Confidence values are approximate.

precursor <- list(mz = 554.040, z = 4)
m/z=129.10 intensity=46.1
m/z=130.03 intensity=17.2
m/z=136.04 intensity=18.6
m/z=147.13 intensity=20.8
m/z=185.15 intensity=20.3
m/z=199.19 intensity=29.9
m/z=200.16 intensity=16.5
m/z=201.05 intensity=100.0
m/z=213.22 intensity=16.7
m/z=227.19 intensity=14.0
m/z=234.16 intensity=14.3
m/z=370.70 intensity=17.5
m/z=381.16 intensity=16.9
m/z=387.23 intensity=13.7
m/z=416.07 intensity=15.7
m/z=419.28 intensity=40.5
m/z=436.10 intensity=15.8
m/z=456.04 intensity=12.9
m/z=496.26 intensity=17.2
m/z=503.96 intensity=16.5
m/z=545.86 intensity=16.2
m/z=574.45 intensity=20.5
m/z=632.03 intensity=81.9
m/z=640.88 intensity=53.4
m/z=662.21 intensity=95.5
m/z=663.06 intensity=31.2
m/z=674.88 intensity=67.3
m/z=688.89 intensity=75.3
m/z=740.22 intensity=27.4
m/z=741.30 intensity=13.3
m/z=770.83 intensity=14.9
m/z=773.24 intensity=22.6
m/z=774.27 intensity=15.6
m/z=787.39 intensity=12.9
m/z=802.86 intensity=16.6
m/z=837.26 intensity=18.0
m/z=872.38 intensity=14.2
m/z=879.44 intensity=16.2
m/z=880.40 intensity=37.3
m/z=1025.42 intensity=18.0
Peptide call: DLPRIEGRPGATLPPM[Oxidation]DFSK
Match confidence: highly likely
Monoisotopic mass: 2212.1310 Da
Bond coverage: 7 of 19
From protein: Pyruvate carboxylase (pc.L, A0A974D4L2)
Protein positions: 970-989
Fragment annotation: 129.10 y1-H2O | 147.13 y1 | 201.05 a2 | 234.16 y2 | 370.70 y6^2 | 381.16 y3 | 419.28 y7^2 | 496.26 y4 | 632.03 b12^2 | 688.89 b13^2 | 740.22 y6 | 741.30 y6 isotope | 837.26 y7

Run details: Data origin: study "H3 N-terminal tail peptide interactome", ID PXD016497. Species: Xenopus laevis. The sample: material: egg extract; extract: biotinylated H3.3 N-terminal tail peptide pull-down, streptavidin beads. Enzyme: trypsin. The spectra come from Orbitrap Fusion, and fragmentation was by HCD. Low-resolution MS/MS; allow 0.5 m/z on fragment masses.